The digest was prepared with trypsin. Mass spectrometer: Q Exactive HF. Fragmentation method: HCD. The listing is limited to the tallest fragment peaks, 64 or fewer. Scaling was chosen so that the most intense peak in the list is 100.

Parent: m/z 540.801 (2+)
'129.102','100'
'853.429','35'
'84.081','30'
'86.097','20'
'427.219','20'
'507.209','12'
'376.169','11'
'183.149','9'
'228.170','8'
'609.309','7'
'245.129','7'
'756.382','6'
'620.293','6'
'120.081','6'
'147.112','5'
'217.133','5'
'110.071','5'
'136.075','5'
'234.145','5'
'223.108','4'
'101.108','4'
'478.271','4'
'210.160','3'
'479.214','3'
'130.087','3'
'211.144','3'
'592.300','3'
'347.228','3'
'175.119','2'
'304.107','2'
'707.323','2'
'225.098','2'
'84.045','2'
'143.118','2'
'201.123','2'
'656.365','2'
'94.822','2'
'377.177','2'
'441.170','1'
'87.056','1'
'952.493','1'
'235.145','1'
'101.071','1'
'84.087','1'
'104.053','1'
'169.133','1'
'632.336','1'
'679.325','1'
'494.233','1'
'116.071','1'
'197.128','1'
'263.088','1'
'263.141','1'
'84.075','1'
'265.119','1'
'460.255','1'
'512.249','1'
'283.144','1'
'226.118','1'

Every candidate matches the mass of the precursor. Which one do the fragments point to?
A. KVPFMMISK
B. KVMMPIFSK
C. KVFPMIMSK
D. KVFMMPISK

A

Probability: 0.99
Peaks accounted for: 129.102 = y1-H2O | 853.429 = y7 | 84.081 = immonium K-NH3 | 86.097 = immonium L/I | 427.219 = y7++ | 507.209 = internal-PFMM | 376.169 = internal-PFM | 228.170 = b2 | 609.309 = y5 | 756.382 = y6 | 620.293 = internal-PFMMI | 120.081 = immonium F | 147.112 = y1 | 234.145 = y2 | 101.108 = a1 | 478.271 = y4 | 210.160 = b2-H2O | 130.087 = y1-NH3 | 211.144 = b2-NH3 | 347.228 = y3 | 707.323 = internal-PFMMIS | 952.493 = y8 | 104.053 = immonium M | 460.255 = y4-H2O